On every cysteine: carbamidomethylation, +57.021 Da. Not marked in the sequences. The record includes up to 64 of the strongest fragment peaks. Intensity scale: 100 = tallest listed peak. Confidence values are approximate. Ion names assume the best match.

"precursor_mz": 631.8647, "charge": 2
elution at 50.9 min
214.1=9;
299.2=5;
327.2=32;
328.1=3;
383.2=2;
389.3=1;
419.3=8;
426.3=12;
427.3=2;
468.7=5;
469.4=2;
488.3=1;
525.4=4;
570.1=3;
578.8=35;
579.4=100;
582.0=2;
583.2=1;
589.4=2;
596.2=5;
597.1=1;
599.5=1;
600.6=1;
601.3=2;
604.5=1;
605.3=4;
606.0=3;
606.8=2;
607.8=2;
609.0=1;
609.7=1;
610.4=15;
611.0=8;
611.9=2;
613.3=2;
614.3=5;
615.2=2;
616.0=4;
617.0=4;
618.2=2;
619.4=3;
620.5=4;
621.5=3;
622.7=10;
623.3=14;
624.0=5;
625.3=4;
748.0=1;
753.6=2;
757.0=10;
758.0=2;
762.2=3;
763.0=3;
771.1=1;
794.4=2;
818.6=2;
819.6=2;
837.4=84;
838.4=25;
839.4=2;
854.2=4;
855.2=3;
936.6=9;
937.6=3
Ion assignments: 389.3 = y(3) | 488.3 = y(4) | 625.3 = y(5) | 837.4 = y(7) | 419.3 = y(7)(2+) | 936.6 = y(8) | 468.7 = y(8)(2+) | 525.4 = y(9)(2+) | 214.1 = b(2) | 327.2 = b(3) | 426.3 = b(4) | 620.5 = b(6)-H2O | 299.2 = a(3) | 610.4 = a(6) | 622.7 = p-H2O(2+) | 427.3 = b(4)+i | 838.4 = y(7)+i | 937.6 = y(8)+i
Best match: [+43.0058]-GLLVPDHVITR - 80%
Neutral mass: 1261.715 Da

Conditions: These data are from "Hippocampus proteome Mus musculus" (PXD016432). The sample was obtained from Mus musculus. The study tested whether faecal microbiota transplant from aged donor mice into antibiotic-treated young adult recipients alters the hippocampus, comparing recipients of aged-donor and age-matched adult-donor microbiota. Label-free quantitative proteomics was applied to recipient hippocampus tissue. The digesting enzyme was trypsin. MS2 spectra: CID, acquired on Orbitrap Fusion ETD. Fragments were measured at unit resolution, so match them within 0.5 m/z.